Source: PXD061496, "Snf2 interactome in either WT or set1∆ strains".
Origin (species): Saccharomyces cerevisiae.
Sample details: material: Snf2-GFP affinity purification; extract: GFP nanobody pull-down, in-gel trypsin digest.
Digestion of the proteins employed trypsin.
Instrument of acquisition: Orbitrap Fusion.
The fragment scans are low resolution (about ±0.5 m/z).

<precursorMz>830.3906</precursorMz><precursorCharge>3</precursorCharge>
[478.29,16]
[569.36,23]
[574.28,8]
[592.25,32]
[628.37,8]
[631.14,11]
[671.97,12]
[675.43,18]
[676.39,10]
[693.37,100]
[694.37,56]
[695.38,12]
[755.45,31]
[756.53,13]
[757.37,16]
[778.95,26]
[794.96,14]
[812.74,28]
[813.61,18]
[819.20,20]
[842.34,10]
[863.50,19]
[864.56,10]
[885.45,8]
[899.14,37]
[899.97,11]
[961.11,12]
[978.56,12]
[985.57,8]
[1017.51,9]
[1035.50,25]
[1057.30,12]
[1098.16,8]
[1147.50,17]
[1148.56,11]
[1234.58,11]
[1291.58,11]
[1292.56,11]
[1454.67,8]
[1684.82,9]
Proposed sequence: IPSASIWGN(deam)GYSGYGN(deam)GITNTTTR
ID confidence: good, 90%
Modified residues: deamidation on N9 and deamidation on N16 | Elemental formula: C108H161N29O39 | Bond coverage: 13 of 23 | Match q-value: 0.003 | Protein: SWI/SNF chromatin-remodeling complex subunit SNF5 (SNF5, P18480) | Order not fixed by the main ion series: I1-I6, G8-Y11, T22-R24
Explained peaks: 478.29 [y4], 569.36 [b6], 574.28 [y5-H2O or b11^2], 592.25 [y5], 628.37 [y12^2], 671.97 [y13^2], 675.43 [y6-H2O], 693.37 [y6], 694.37 [y6+i], 755.45 [b7], 842.34 [b17^2], 863.50 [y8], 864.56 [y8+i], 899.14 [b18^2], 961.11 [y18^2], 978.56 [y9], 1017.51 [y19^2 or y10-H2O], 1035.50 [y10], 1057.30 [b21^2], 1147.50 [b11], 1148.56 [b11+i], 1234.58 [b12], 1291.58 [b13], 1292.56 [b13+i], 1454.67 [b14]